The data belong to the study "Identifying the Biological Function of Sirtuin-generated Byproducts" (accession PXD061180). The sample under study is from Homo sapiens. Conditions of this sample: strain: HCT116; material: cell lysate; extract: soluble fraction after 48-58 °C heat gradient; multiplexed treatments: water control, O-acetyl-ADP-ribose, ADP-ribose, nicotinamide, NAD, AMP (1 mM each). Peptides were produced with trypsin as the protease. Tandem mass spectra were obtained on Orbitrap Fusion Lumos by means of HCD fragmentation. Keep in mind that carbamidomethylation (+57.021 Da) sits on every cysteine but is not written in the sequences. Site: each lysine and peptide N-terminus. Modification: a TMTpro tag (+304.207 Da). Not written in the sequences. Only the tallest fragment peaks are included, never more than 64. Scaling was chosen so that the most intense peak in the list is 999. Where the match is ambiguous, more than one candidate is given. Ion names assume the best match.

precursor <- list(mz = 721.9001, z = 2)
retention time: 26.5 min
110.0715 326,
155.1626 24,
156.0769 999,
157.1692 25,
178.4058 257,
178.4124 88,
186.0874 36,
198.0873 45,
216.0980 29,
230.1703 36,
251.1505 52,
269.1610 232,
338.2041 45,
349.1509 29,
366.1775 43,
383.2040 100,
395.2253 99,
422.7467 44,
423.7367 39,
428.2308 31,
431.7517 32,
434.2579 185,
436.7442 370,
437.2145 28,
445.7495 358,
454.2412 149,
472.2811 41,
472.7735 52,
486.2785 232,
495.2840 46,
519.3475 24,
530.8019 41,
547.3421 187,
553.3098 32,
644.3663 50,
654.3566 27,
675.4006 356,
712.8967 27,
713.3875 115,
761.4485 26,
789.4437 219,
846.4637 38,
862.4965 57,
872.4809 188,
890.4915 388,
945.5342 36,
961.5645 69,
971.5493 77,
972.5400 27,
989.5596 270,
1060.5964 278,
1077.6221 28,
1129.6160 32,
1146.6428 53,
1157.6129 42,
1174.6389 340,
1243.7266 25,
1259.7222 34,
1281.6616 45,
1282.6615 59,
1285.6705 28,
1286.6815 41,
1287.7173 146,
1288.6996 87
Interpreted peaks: 156.0769: y1 +H | 269.1610: y2 +L | 383.2040: y3 +N | 454.2412: y4 +A | 553.3098: y5 +V | 654.3566: y6 +T | 434.2579: b1 +E | 547.3421: b2 +L | 675.4006: b3 +Q | 789.4437: b4 +N | 890.4915: b5 +T | 989.5596: b6 +V | 1060.5964: b7 +A | 1174.6389: b8 +N | 1287.7173: b9 +L | 251.1505: y2-H2O | 366.1775: y3-NH3 | 437.2145: y4-NH3 | 872.4809: b5-H2O | 971.5493: b6-H2O | 972.5400: b6-NH3 | 1157.6129: b8-NH3 | 519.3475: a2 | 761.4485: a4 | 862.4965: a5 | 961.5645: a6 | 1146.6428: a8 | 1259.7222: a9 | 712.8967: p-H2O++ | 713.3875: p-NH3++ | 186.0874: AN internal | 198.0873: NT-H2O internal | 216.0980: NT internal | 110.0715: imm H
Likeliest peptide: ELQNTVANLH
Match confidence: 0.99
Modified residues: only the fixed ones
Bonds covered: 9 of 9
Organism: Homo sapiens